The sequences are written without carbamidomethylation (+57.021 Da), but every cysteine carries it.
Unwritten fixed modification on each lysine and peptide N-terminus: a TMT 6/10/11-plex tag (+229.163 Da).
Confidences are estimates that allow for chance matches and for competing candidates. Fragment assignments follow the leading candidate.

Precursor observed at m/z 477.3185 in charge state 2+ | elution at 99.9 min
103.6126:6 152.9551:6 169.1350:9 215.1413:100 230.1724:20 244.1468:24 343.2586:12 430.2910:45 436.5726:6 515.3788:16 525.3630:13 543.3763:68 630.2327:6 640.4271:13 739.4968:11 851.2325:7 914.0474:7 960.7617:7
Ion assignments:
- 215.1413: y2+
- 230.1724: intact tag
- 343.2586: b1+
- 430.2910: b2+
- 515.3788: a3+
- 525.3630: b3-H2O+
- 543.3763: b3+
- 640.4271: b4+
- 739.4968: b5+
Peptide: LSLPVPV
ID confidence: low, 50%
Also possible: ISLPVPV, low, 50%

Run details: Enzymatic digestion was performed using trypsin. These are HCD spectra acquired on Q Exactive.